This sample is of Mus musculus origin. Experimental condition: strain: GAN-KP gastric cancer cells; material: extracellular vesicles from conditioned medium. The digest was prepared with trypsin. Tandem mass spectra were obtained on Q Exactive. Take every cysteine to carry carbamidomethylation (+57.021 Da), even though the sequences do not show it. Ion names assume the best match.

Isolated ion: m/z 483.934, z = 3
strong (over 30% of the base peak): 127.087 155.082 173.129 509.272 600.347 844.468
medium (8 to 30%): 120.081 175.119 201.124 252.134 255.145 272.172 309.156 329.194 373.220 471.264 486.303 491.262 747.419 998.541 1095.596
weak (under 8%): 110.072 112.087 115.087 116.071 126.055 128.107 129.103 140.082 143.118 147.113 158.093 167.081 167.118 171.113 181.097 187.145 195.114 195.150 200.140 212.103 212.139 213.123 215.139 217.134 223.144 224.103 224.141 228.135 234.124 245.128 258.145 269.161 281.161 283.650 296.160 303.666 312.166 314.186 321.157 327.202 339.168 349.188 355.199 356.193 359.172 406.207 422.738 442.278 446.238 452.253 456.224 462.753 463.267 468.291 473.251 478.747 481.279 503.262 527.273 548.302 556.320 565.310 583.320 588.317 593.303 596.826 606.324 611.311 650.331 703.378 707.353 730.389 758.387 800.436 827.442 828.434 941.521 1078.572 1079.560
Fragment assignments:
* 175.119 = y1 +R
* 272.172 = y2 +P
* 373.220 = y3 +T
* 486.303 = y4 +I
* 600.347 = y5 +N
* 747.419 = y6 +F
* 844.468 = y7 +P
* 422.738 = y7++
* 941.521 = y8 +P
* 471.264 = y8++
* 998.541 = y9 +G
* 1095.596 = y10 +P
* 548.302 = y10++
* 596.826 = y11++ +P
* 201.124 = b2 +SL
* 258.145 = b3 +G
* 355.199 = b4 +P
* 452.253 = b5 +P
* 509.272 = b6 +G
* 606.324 = b7 +P
* 703.378 = b8 +P
* 158.093 = y1-NH3
* 255.145 = y2-NH3
* 356.193 = y3-NH3
* 468.291 = y4-H2O
* 583.320 = y5-NH3
* 730.389 = y6-NH3
* 827.442 = y7-NH3
* 462.753 = y8-NH3++
* 1078.572 = y10-NH3
* 491.262 = b6-H2O
* 588.317 = b7-H2O
* 173.129 = a2
* 327.202 = a4
* 481.279 = a6
* 127.087 = internal GP-CO
* 143.118 = internal LG-CO
* 155.082 = internal GP
* 167.118 = internal PP-CO
* 171.113 = internal LG
* 187.145 = internal IT-CO
* 195.114 = internal PP
* 200.140 = internal NI-CO
* 215.139 = internal IT
* 217.134 = internal PF-CO
* 228.135 = internal NI
* 245.128 = internal PF
* 252.134 = internal GPP
* 309.156 = internal GPPG
* 349.188 = internal PPGP
* 359.172 = internal PFN
* 446.238 = internal PPGPP
* 456.224 = internal PPFN
* 112.087 = immonium R-NH3
* 120.081 = immonium F
ID: SLGPPGPPFNITPR [99%]
Modifications: none | Elemental formula: C67H104N18O18 | Theoretical neutral mass: 1448.7776 Da | Bonds covered: 12 of 13 | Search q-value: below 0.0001 | From protein: Myoferlin (Myof, Q69ZN7) | Location: 1757-1770 | Taxon: Mus musculus | Measured neutral mass: 1448.780 Da